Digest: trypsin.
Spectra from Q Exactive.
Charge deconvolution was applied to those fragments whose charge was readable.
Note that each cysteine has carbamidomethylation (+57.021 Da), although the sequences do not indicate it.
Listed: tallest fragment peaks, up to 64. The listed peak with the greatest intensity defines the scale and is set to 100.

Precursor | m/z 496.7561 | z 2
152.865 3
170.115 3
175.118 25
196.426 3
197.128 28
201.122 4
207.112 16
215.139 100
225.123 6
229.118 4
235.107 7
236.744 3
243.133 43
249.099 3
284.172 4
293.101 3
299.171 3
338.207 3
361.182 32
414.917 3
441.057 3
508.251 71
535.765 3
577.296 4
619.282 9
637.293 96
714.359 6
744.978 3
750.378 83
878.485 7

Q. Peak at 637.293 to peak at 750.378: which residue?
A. Gap of 113.085 observed, consistent with residue mass 113.084 for leucine or isoleucine (L/I).

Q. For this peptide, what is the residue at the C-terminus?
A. It is arginine (R).

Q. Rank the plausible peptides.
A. EIIEFGER, 99%

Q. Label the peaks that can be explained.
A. 215.139 a2 | 637.293 y5 | 750.378 y6 | 508.251 y4 | 243.133 b2 | 361.182 y3 | 175.118 y1 | 619.282 y5-H2O | 225.123 b2-H2O | 338.207 b3-H2O